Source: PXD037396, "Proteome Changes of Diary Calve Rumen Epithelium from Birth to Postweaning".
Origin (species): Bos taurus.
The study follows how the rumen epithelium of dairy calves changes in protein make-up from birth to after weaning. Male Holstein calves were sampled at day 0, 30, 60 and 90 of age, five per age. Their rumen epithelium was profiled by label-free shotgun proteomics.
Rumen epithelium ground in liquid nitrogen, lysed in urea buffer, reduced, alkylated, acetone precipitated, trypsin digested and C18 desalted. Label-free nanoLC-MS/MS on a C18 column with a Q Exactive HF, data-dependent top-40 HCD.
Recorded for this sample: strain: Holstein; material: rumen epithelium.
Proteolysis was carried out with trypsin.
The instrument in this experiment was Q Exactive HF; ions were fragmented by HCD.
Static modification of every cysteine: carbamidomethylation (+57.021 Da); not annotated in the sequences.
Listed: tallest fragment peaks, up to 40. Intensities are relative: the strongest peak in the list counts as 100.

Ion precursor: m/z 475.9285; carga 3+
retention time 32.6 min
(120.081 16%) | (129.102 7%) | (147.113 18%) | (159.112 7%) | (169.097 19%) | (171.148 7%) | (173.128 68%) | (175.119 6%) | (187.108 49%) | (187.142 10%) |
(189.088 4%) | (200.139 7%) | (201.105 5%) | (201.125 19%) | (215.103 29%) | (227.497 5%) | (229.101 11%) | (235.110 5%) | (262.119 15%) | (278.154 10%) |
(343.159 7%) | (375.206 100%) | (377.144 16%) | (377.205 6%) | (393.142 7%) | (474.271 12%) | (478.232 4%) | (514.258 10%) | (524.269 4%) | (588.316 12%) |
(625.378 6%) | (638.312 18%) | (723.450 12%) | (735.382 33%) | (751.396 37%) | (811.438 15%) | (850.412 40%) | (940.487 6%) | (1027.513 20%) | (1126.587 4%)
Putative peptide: LSVVSEGESHLLR
Confidence: firm
Theoretical neutral mass: 1424.7623 Da
Precursor error: +0.9 ppm
Intensity explained: 22%
Bonds covered: 7 of 12
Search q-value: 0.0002
Source protein: PDZ and LIM domain protein 2 (PDLIM2, Q3T0C8)
Organism: Bos taurus
Residues whose order the peaks leave open: L1-S2, G7-E8, S9-L12
Peak labels: 173.128 = a2; 175.119 = y1; 201.125 = b2; 514.258 = y9(2+); 625.378 = y5; 811.438 = y7; 940.487 = y8; 1027.513 = y9; 1126.587 = y10
Further peaks fit a co-eluting peptide: VDFNVPMK/2 at m/z 475.24, with 147.113 = y1; 215.103 = b2; 278.154 = y2; 375.206 = y3; 474.271 = y4; 588.316 = y5; 735.382 = y6; 850.412 = y7